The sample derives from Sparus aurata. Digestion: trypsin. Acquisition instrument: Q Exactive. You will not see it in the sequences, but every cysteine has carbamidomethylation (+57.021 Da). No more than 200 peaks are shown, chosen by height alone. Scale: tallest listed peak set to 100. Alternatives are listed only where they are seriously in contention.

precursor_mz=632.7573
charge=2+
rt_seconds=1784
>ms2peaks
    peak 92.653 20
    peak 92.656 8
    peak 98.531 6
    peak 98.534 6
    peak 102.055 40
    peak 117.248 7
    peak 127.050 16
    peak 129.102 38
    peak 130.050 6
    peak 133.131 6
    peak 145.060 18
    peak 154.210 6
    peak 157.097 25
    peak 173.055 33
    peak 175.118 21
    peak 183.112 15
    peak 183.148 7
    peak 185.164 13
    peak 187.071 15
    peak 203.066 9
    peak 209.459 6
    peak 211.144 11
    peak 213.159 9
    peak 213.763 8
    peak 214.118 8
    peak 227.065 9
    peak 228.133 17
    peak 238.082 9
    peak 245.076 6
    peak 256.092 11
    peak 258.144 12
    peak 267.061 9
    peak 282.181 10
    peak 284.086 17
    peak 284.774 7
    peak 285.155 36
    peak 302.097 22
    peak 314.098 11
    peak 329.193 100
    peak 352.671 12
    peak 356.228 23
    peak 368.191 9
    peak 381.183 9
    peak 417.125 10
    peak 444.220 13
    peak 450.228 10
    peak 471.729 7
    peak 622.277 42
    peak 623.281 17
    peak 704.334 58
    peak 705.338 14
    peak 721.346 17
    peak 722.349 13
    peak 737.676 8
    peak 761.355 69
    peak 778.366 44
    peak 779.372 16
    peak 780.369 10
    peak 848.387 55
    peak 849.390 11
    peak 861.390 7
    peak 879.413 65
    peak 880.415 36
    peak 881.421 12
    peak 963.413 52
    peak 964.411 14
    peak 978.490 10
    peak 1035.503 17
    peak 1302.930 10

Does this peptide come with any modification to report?
No, none.

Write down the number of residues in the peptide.
Number of residues: 12.

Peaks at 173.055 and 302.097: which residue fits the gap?
The separation is 129.042, consistent with glutamate (E) at residue mass 129.043.

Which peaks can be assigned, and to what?
  175.118 y1
  329.193 y3
  444.220 y4
  704.334 y6
  352.671 y6++
  761.355 y7
  381.183 y7++
  848.387 y8
  963.413 y9
  173.055 b2
  302.097 b3
  417.125 b4
  284.086 b3-H2O
  145.060 a2
  187.071 int. GE
  203.066 int. DS
  227.065 int. ED-H2O
  245.076 int. ED
  102.055 imm E
  705.338 y6 13C
  849.390 y8 13C
  964.411 y9 13C

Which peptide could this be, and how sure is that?
  DGEDSGPYDGPR, probability 99%

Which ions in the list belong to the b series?
b2, b3 and b4.

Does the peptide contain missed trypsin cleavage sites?
Missed sites: 0.